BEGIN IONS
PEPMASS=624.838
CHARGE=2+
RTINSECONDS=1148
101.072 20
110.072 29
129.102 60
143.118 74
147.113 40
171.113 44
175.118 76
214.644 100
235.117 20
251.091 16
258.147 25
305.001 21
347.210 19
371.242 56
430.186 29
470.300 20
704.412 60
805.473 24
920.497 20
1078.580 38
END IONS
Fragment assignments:
| m/z | ion |
|---|---|
| 175.118 | y1 |
| 371.242 | y3 |
| 470.300 | y4 |
| 704.412 | y6 |
| 805.473 | y7 |
| 920.497 | y8 |
| 1078.580 | y10 |
| 171.113 | b2 |
| 258.147 | b3 |
| 143.118 | a2 |
| 235.117 | int(PH) |
| 110.072 | H immonium |
Leading candidate: AVSADTPHVPVR, probability 0.99
Bonds covered: 8 of 11; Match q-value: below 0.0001; Source protein: Dihydropteroate synthase (folP1, P9WND1); Residues: 134-145; Stretches of unproven order: A1-V2, P7-H8, P10-V11

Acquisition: The biological source of the sample is Mycobacterium tuberculosis. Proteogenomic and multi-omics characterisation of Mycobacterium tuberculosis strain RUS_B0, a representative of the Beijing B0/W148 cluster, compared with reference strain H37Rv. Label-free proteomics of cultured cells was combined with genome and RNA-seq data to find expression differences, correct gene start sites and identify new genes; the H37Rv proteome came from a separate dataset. Experimental condition: material: cells; medium: Middlebrook 7H9 with OADC; extract: whole-cell lysate, in-gel trypsin digest. Proteolysis was carried out with trypsin. The instrument in this experiment was Q Exactive.